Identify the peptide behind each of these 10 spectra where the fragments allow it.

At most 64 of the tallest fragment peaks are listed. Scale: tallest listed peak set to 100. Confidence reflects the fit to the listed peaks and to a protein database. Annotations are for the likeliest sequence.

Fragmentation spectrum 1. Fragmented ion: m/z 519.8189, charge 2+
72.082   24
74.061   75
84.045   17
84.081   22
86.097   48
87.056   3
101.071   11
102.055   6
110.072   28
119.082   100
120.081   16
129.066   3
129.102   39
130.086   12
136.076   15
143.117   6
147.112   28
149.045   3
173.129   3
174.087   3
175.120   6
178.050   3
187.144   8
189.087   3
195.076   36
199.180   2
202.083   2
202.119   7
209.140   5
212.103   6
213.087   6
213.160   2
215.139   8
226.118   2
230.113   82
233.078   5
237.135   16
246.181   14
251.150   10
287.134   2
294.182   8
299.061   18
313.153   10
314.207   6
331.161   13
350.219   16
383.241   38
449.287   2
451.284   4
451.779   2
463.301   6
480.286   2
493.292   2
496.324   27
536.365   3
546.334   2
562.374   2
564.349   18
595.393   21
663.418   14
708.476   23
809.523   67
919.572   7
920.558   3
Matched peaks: 147.112: y1 +K; 246.181: y2 +V; 383.241: y3 +H; 496.324: y4 +I; 595.393: y5 +V; 708.476: y6 +L; 809.523: y7 +T; 230.113: b2 +TQ; 331.161: b3 +T; 129.102: y1-H2O; 130.086: y1-NH3; 919.572: y8-H2O; 920.558: y8-NH3; 212.103: b2-H2O; 213.087: b2-NH3; 313.153: b3-H2O; 74.061: a1; 202.119: a2; 187.144: internal TL-CO; 209.140: internal HV-CO; 213.160: internal LV; 215.139: internal TL; 237.135: internal HV; 251.150: internal IH; 314.207: internal TLV; 350.219: internal VIH; 449.287: internal VIHV; 463.301: internal LVIH; 72.082: Imm-V; 84.045: Imm-Q-NH3; 84.081: Imm-K-NH3; 86.097: Imm-L/I; 101.071: Imm-Q; 110.072: Imm-H
Top hit: TQTLVIHVK (0.99)

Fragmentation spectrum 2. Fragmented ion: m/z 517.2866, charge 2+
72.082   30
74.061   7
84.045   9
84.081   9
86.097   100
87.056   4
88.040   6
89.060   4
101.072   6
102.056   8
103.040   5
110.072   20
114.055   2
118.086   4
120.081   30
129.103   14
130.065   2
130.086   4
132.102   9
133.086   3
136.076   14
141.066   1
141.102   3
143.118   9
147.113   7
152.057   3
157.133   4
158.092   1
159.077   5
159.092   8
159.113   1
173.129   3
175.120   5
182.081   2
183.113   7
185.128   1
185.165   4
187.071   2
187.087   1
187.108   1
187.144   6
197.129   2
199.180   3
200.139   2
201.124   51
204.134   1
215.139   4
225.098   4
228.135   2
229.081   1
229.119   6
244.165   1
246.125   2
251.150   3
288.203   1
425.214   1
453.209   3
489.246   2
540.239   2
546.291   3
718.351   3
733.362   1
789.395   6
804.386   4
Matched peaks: none made
Top hit: not identified

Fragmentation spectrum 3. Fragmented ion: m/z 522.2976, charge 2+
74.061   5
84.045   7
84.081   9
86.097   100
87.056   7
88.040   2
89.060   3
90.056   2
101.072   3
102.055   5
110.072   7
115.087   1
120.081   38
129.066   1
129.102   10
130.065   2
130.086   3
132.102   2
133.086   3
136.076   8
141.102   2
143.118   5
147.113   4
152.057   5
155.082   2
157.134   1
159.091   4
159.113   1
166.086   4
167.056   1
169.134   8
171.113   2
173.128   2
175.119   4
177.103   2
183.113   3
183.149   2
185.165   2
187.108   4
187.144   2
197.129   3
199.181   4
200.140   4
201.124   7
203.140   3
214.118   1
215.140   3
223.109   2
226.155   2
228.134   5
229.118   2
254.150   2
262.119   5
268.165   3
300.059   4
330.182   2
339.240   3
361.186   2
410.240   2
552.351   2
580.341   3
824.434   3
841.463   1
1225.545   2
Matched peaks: none made
Top hit: no reliable match

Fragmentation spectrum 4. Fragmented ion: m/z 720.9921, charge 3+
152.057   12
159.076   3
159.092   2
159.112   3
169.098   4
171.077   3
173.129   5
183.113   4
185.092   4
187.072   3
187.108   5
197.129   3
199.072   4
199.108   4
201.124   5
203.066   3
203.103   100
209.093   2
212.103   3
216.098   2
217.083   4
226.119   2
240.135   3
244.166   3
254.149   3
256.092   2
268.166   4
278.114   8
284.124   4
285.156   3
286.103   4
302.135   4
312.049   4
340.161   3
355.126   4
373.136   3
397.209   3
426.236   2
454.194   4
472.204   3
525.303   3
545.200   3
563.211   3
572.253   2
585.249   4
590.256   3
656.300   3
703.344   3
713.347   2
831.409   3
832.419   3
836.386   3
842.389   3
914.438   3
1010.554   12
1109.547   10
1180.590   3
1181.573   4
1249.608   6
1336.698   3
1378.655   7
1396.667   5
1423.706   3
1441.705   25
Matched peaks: 203.103: y2 +PS; 187.108: b2 +VS; 302.135: b3 +D; 563.211: b5 +C[+57.0215]T; 836.386: b16++; 185.092: y2-H2O; 472.204: y5-H2O; 169.098: b2-H2O; 284.124: b3-H2O; 545.200: b5-H2O; 159.112: a2; 268.166: internal PAV; 373.136: internal DADA; 397.209: internal PAVE; 525.303: internal PAVEK; 585.249: internal PVSDAD
Top hit: VSDC[+57.0215]TPAVEKPVSDADASEPS (0.90)

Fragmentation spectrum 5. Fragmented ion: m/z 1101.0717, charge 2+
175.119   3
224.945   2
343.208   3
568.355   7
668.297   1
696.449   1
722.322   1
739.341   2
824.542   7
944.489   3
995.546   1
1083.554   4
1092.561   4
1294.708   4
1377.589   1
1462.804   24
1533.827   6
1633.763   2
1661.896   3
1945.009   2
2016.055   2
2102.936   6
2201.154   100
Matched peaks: 175.119: y1 +R; 343.208: y3 +PA; 568.355: y5 +PK; 696.449: y6 +K; 824.542: y7 +K; 1294.708: y11; 1462.804: y13 +PA; 1533.827: y14 +A; 1661.896: y16 +GA; 944.489: y18++ +PE; 1945.009: y19 +G; 2016.055: y20 +A; 668.297: b8; 739.341: b9 +A; 1377.589: b15; 1633.763: b17 +KK; 1092.561: parent-NH3++
Top hit: GQAGPEGAAPAPEEDKKPKPAR (0.99)

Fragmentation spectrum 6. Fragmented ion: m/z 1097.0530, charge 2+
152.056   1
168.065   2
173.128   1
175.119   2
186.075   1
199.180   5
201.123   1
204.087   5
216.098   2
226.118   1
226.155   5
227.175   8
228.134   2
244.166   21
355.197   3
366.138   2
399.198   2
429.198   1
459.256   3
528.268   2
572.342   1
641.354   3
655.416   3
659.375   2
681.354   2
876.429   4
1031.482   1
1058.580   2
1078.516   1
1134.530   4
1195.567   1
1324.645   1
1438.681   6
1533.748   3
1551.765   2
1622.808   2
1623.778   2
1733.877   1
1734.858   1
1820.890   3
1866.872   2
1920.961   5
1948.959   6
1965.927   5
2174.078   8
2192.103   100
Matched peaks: none made
Top hit: no reliable match

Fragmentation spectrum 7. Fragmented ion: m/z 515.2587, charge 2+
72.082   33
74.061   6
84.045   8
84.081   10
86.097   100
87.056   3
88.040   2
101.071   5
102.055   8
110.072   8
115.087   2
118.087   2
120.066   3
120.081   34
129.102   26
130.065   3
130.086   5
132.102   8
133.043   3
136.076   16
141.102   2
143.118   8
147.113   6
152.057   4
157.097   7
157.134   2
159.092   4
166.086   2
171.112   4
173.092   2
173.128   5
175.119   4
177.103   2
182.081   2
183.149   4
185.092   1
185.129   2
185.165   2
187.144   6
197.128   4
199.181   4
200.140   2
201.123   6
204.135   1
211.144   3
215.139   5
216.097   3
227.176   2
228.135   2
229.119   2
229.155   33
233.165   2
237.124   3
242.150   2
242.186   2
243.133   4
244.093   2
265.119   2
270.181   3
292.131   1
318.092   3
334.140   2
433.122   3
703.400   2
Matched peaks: none made
Top hit: no peptide assigned

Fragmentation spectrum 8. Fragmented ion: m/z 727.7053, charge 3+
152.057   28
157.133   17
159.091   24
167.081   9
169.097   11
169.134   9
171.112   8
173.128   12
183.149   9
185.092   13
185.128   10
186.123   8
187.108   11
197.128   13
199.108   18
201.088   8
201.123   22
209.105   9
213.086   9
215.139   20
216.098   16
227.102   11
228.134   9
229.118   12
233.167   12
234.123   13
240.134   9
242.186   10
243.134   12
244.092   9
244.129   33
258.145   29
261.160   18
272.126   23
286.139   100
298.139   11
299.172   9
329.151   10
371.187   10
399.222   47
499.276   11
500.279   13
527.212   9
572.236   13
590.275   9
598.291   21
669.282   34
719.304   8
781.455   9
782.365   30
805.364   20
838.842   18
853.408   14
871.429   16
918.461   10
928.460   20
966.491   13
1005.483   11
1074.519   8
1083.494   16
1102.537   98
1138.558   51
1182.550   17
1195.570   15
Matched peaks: 590.275: y5; 805.364: y7 +SQ; 918.461: y8 +L; 1005.483: y9 +S; 1102.537: y10 +P; 185.128: b2 +AI; 782.365: b9; 853.408: b10 +A; 966.491: b11 +I; 258.145: y2-H2O; 157.133: a2; 244.092: internal AGD; 527.212: internal PGEAGD
Top hit: AIPGEAGDAAILPSLSQEGQEK (0.90)

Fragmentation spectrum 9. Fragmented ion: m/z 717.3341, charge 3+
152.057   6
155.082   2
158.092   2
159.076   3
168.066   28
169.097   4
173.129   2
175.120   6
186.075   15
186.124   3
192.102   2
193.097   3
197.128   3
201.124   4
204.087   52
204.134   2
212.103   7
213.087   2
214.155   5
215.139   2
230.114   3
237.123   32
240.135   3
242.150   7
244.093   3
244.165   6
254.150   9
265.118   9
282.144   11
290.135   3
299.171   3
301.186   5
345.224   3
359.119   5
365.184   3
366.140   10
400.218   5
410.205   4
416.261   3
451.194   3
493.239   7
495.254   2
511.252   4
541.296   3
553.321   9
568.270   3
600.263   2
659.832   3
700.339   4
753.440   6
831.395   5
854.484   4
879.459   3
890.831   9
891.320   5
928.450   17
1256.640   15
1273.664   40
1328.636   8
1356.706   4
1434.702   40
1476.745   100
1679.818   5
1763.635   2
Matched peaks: none made
Top hit: no reliable match

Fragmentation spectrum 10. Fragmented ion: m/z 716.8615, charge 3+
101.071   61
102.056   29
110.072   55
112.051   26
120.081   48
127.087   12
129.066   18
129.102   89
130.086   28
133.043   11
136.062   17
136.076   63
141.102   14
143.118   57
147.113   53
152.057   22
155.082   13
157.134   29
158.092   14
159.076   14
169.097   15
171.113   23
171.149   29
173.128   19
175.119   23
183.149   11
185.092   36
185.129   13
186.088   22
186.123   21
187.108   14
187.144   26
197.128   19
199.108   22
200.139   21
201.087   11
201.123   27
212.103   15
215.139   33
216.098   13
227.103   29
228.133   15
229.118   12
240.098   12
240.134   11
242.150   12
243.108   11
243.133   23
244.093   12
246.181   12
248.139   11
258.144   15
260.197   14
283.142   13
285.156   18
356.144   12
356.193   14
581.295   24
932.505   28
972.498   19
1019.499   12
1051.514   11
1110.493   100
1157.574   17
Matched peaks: none made
Top hit: no reliable match

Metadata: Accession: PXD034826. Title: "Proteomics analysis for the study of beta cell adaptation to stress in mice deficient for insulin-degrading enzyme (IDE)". The biological source of the sample is Mus musculus. Proteolysis: trypsin. MS instrument: timsTOF. Fragments with a clear isotope pattern were recalculated as singly charged ions.